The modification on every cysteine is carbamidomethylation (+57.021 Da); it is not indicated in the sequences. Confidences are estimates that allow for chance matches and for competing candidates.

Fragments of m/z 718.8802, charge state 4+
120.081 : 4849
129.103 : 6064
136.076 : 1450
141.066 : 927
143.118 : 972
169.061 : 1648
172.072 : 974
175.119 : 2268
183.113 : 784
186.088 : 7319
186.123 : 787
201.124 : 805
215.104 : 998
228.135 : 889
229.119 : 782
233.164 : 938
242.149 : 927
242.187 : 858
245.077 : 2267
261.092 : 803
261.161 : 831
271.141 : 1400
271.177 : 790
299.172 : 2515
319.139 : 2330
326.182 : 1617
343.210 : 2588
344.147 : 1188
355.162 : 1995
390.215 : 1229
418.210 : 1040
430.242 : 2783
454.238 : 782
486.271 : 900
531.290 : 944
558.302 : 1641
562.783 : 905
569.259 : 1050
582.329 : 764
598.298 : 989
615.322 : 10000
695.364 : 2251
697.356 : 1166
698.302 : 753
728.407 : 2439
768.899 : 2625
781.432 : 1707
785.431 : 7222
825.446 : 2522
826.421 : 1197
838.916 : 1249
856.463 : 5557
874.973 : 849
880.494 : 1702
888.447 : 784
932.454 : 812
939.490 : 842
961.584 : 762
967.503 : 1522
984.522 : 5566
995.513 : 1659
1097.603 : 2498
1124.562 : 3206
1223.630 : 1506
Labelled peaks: no assignments
Peptide candidates: no confident match
Neutral mass: 2871.492 Da

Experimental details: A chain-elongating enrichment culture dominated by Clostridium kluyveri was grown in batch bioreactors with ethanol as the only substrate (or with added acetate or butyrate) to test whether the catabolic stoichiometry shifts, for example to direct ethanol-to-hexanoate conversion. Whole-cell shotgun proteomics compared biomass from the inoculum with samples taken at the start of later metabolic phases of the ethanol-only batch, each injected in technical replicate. Recorded for this sample: organism: Clostridium kluyveri-dominated enrichment culture; material: cell pellet; medium: mineral medium. Protease used: trypsin. Acquisition: HCD on Q Exactive.